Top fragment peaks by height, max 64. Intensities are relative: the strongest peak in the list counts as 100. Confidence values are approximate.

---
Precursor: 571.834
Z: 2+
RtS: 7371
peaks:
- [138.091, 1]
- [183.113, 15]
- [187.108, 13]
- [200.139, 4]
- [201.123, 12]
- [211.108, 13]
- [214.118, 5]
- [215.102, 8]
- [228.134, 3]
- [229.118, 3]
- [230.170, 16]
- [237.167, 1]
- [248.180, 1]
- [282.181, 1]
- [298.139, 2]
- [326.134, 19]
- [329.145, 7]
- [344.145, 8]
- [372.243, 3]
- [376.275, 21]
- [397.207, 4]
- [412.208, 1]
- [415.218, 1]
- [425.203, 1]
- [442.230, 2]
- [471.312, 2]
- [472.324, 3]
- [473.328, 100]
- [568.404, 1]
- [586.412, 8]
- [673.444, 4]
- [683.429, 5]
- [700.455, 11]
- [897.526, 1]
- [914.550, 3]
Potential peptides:
  EVDVNLPK[TMT6plex] (confidence 99%)
Calculated mass: 1141.6546 Da
Share of listed intensity explained: 87%
Bonds covered: 6 of 7
Species: Homo sapiens
Precursor neutral mass: 1141.653 Da
What each peak is: 187.108 = int VD-CO | 200.139 = int NL-CO | 201.123 = a2+ | 211.108 = b2-H2O+ | 214.118 = int VN | 215.102 = int VD | 228.134 = int NL | 229.118 = b2+ | 230.170 = intact tag | 326.134 = b3-H2O+ | 329.145 = int DVN | 344.145 = b3+ | 376.275 = y1+ | 425.203 = b4-H2O+ | 442.230 = int DVNL | 473.328 = y2+ | 568.404 = y3-H2O+ | 586.412 = y3+ | 683.429 = y4-NH3+ | 700.455 = y4+ | 897.526 = y6-NH3+ | 914.550 = y6+

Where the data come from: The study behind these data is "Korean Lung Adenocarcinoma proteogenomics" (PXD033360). This one is from Homo sapiens. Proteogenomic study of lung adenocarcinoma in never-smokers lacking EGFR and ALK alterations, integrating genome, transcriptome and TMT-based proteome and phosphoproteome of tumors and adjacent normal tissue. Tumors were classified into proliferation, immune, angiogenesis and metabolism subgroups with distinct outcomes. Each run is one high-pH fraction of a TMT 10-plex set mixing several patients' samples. Conditions of this sample: material: lung tissue; clinical group: never-smoker lung adenocarcinoma without EGFR or ALK alteration; extract: tryptic peptides, high-pH reversed-phase fraction, global proteome; fraction: 17. Protein cleavage by trypsin. The instrument in this experiment was Q Exactive; ions were fragmented by HCD.